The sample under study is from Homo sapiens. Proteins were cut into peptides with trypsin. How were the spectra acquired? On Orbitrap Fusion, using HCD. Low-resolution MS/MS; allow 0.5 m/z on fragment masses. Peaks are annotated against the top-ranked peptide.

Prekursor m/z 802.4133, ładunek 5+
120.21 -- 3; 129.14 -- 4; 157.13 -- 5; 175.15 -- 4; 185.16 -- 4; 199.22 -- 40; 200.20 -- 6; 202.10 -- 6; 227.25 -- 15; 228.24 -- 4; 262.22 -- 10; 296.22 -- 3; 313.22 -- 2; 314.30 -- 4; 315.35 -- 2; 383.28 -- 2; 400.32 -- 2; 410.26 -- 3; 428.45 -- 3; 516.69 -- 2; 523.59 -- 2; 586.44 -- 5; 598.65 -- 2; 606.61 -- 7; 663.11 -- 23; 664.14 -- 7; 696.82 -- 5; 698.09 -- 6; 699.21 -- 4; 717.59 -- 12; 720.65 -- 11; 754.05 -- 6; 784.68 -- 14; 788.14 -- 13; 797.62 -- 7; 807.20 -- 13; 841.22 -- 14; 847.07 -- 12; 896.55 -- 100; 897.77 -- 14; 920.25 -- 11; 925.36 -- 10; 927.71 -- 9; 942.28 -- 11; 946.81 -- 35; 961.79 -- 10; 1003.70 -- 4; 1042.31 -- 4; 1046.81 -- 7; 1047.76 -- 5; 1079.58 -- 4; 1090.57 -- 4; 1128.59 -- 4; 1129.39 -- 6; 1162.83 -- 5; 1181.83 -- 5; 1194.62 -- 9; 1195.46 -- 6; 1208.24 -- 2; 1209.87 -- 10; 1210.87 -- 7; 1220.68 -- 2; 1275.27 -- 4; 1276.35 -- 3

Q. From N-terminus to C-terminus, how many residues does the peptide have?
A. 36 residues in total.

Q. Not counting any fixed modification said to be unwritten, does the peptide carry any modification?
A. The answer is no.

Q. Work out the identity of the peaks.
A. y1 +R 175.15, y2 +S 262.22, y11++ 663.11, y12++ +D 720.65, y13++ +K 784.68, y14++ +L 841.22, y16++ +QI 961.79, y18++ +GI 1046.81, y21+++ +PGD 788.14, y22++ +G 1209.87, y22+++ 807.20, y23++ +M 1275.27, y24+++ +H 896.55, y25+++ +A 920.25, b2 +LI 227.25, b3 +S 314.30, y1-H2O 157.13, b3-H2O 296.22, b4-H2O 410.26, a2 199.22, y10-NH3 or y32+++ 1194.62, imm. F 120.21

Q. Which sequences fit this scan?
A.
- LISNPTNFNHIAHMGPGDGIQILKDLPMNPRPQESR (99%)

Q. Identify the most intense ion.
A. Ion: y24+++. m/z: 896.55. Corresponds to the last 24 residues (HMGPGDGIQILKDLPMNPRPQESR), charge 3+.

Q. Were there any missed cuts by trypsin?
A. Count: 1. Location: after K24.

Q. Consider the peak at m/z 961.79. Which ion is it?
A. At m/z 961.79 the ion is y16++, which denotes the last 16 residues (QILKDLPMNPRPQESR), charge 2+.

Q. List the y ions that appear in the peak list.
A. y1, y2, y11, y12, y13, y14, y16, y18, y21, y22, y23, y24 and y25.